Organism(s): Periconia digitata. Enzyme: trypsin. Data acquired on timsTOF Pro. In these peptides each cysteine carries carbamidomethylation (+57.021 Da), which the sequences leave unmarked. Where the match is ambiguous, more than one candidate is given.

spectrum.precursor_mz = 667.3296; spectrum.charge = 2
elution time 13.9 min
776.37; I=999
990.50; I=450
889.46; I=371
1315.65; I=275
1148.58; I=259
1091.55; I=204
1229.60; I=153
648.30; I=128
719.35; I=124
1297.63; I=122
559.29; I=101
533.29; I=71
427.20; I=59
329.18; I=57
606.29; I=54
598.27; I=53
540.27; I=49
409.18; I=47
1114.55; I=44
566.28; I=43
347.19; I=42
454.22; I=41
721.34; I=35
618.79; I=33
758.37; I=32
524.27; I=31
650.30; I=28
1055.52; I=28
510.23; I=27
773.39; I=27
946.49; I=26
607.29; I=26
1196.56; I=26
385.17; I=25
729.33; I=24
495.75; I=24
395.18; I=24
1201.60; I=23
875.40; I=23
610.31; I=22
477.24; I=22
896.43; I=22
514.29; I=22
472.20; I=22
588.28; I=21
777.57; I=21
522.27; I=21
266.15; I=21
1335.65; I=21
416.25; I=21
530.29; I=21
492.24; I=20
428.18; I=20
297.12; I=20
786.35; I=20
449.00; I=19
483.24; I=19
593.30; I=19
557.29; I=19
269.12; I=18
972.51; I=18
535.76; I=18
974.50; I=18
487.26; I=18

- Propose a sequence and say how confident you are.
  NAGTTLGADSVEAK - 0.99

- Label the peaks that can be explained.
  347.19 is y3 +EAK, 533.29 is y5 +SV, 719.35 is y7 +AD, 776.37 is y8 +G, 889.46 is y9 +L, 990.50 is y10 +T, 495.75 is y10^2, 1091.55 is y11 +T, 1148.58 is y12 +G, 610.31 is y13^2 +A, 329.18 is y3-H2O, 758.37 is y8-H2O, 566.28 is y12-NH3^2, 1201.60 is y13-H2O, 540.27 is b6-H2O

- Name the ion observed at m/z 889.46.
  The ion y9 accounts for m/z 889.46: the last 9 residues (LGADSVEAK), charge 1+.

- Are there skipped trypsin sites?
  None present.

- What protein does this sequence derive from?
  Uncharacterized protein (PDIGIT_LOCUS10603, A0A9W4XTX7), residues 514 to 527.